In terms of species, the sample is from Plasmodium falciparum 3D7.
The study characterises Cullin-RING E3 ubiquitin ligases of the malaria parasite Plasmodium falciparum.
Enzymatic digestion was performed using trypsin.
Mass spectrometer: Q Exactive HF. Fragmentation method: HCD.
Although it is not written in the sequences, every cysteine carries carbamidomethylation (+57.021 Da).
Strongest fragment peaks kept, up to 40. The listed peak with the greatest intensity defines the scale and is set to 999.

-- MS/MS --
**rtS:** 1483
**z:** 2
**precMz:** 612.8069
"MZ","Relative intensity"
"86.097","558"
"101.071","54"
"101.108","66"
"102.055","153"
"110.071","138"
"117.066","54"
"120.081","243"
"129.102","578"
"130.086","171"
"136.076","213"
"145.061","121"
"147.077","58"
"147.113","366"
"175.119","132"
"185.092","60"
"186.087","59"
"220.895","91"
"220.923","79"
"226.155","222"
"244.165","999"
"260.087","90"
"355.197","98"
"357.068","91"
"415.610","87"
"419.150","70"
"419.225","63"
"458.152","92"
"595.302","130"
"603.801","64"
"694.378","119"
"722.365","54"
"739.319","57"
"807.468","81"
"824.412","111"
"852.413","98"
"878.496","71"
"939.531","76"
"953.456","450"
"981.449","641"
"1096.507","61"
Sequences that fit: unassigned